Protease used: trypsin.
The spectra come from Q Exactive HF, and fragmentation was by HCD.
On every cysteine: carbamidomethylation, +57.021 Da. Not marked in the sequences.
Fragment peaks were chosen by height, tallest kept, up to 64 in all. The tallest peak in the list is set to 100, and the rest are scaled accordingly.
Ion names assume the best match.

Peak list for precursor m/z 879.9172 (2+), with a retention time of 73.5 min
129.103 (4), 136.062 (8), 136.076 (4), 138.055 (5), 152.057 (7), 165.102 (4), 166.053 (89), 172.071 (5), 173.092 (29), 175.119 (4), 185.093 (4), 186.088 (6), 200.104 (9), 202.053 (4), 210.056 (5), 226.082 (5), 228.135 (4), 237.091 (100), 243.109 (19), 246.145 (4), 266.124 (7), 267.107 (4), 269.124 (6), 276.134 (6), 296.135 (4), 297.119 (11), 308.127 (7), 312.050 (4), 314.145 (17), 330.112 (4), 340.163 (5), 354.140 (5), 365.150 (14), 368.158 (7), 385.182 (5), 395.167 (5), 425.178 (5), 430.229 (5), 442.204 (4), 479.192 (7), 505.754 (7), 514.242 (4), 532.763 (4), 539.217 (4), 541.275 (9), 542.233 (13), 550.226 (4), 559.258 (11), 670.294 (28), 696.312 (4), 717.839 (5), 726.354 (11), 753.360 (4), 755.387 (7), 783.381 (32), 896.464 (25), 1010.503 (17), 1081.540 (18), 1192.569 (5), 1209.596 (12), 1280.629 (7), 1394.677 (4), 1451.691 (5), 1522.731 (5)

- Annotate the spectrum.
  166.05 y(1), 237.09 y(2), 308.13 y(3), 365.15 y(4), 479.19 y(5), 550.23 y(6), 276.13 b(2), 542.23 b(4), 670.29 b(5), 783.38 b(6), 896.46 b(7), 1010.50 b(8), 505.75 b(8)++, 1081.54 b(9), 541.28 b(9)++, 1209.60 b(10), 1280.63 b(11), 1394.68 b(12), 1451.69 b(13), 726.35 b(13)++, 1522.73 b(14), 173.09 y(2)-CH4SO, 532.76 b(9)-NH3++, 1192.57 b(10)-NH3, 717.84 b(13)-NH3++, 753.36 b(14)-NH3++, 514.24 a(4), 755.39 a(6), 172.07 internal-NG, 186.09 internal-NA, 200.10 internal-AQ, 228.14 internal-LN, 243.11 internal-ANG, 266.12 internal-HQ, 267.11 internal-EH, 314.15 internal-NAQ, 385.18 internal-NAQA, 395.17 internal-QEH

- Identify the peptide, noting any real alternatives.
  {"FQEHQLLNAQANGAAM[Oxidation]": "99%"}

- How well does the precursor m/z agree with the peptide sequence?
  Error +2.5 ppm vs. calculated m/z 879.9150.